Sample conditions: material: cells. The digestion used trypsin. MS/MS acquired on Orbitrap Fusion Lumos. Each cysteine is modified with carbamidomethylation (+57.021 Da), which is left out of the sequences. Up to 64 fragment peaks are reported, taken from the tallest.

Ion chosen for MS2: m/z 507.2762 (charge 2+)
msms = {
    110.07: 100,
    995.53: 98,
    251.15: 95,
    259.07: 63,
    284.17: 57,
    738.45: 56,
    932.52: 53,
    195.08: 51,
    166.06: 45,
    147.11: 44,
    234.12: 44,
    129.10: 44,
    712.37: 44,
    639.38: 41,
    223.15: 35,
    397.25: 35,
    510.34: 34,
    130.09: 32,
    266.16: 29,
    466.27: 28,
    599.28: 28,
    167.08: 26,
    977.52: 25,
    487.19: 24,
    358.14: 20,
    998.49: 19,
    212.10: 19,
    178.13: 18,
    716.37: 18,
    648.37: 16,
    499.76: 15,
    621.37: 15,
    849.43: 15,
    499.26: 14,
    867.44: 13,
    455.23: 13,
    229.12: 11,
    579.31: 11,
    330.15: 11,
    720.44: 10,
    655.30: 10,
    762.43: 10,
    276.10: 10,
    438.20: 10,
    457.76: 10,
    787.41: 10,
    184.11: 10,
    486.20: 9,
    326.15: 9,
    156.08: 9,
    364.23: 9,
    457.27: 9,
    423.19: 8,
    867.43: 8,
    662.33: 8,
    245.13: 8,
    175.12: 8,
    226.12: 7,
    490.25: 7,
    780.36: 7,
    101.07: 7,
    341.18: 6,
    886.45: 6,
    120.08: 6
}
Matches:
- QM[+15.9949]VEILHK - very strong
Error: +0.3 ppm
Intensity explained: 57%
Residues the ladder does not order: Q1-M2
Peaks accounted for:
a1: 101.07
imm(H): 110.07
y1-H2O: 129.10
y1-NH3: 130.09
y1: 147.11
b2-CH4SO: 212.10
internal-LH-CO: 223.15
internal-VE: 229.12
internal-LH: 251.15
b2-NH3: 259.07
y2-H2O: 266.16
b2: 276.10
y2: 284.17
b3-NH3: 358.14
internal-ILH: 364.23
y3: 397.25
b4-H2O: 486.20
b4-NH3: 487.19
y4: 510.34
b5-H2O: 599.28
y5-H2O: 621.37
y5: 639.38
b6-H2O: 712.37
y6-H2O: 720.44
y6: 738.45
b7-H2O: 849.43
b7: 867.44